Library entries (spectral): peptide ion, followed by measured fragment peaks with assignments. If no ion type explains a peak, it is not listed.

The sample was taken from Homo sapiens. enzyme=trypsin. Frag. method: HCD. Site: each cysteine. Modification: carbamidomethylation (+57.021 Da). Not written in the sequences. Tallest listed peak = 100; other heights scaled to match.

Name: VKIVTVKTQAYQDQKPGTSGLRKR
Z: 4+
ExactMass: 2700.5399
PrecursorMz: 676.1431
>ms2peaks
136.075 (30.7) = Imm-Y
173.128 (28.0) = VT-CO internal
175.119 (40.6) = y1
185.164 (28.3) = IV-CO internal
201.123 (24.2) = VT internal
213.159 (21.4) = IV internal
228.170 (92.9) = b2
341.253 (49.0) = b3
486.291 (55.0) = y9++
614.367 (54.6) = y11++
645.346 (19.0) = y17+++
651.375 (21.0) = y23++++
651.625 (36.9) = y23++++ isotope
671.883 (49.0) = y12++
688.040 (48.4) = y18+++
735.905 (33.3) = y13++
754.747 (51.3) = y20+++
787.770 (73.4) = y21+++
817.438 (24.6) = y14++
825.467 (100.0) = y22+++
852.951 (32.3) = y15++
967.512 (50.7) = y17++
968.015 (83.8) = y17++ isotope
1031.549 (25.0) = y18++
1131.616 (21.6) = y20++
//
Probability correct: 0.99

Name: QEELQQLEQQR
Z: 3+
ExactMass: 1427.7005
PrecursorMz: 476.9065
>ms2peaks
101.071 (43.1) = a1
102.056 (23.4) = Imm-E
158.092 (14.3) = y1-NH3
175.119 (63.3) = y1
240.098 (48.1) = b2-H2O
241.081 (37.0) = b2-NH3
242.150 (10.8) = LQ internal
258.108 (23.2) = b2
286.150 (28.2) = y2-NH3
303.177 (17.3) = y2
369.139 (33.9) = b3-H2O
370.123 (29.1) = b3-NH3
387.150 (43.5) = b3
414.207 (16.0) = y3-NH3
431.236 (64.2) = y3
482.225 (36.7) = b4-H2O
499.251 (11.1) = ELQQ internal
500.235 (25.8) = b4
542.268 (23.6) = y4-H2O
543.258 (11.8) = y4-NH3
560.278 (100.0) = y4
610.282 (13.3) = b5-H2O
673.362 (48.0) = y5
784.395 (14.1) = y6-NH3
801.414 (16.4) = y6
//
Probability correct: 0.99